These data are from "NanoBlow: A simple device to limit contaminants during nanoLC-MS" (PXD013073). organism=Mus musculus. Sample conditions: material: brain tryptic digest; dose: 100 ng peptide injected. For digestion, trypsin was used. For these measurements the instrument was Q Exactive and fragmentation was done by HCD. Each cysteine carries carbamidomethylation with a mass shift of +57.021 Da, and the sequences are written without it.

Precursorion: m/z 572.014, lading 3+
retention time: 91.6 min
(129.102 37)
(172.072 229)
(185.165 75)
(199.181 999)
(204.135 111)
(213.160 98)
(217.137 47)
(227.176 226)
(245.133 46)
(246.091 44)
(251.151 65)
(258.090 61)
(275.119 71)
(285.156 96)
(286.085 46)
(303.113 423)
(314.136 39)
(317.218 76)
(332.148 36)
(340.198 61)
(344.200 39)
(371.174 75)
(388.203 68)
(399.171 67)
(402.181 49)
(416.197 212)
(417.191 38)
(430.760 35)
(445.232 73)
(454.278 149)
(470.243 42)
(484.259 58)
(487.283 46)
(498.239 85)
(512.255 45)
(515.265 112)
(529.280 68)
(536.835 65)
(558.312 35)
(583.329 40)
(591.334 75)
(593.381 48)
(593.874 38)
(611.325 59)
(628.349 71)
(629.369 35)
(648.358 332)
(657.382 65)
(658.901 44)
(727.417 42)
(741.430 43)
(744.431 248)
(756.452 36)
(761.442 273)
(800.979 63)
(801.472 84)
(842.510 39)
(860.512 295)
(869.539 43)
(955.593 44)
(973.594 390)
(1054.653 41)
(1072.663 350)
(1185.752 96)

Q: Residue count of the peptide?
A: Length: 16 residues.

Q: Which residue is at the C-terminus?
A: The residue is lysine (K).

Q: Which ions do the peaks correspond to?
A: 129.102 y1-H2O+ | 172.072 int. GN | 185.165 int. IV-CO | 199.181 a2+ | 204.135 y2+ | 213.160 int. IV | 217.137 int. MI-CO | 227.176 b2+ | 245.133 int. MI | 246.091 int. NM | 251.151 int. HL | 285.156 int. LGN | 303.113 int. GNM | 317.218 y3+ | 332.148 int. GHH | 344.200 int. MIV | 416.197 int. LGNM | 430.760 y8++ | 445.232 int. LGHH | 454.278 y4+ | 512.255 b5-NH3+ | 529.280 b5+ | 536.835 y10++ | 591.334 y5+ | 593.381 y11++ | 648.358 y6+ | 658.901 y12++ | 741.430 b7+ | 744.431 y14++ | 761.442 y7+ | 800.979 y15++ | 860.512 y8+ | 973.594 y9+ | 1072.663 y10+ | 1185.752 y11+

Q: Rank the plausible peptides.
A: {"LLGNMIVIVLGHHLGK": "high, 99%"}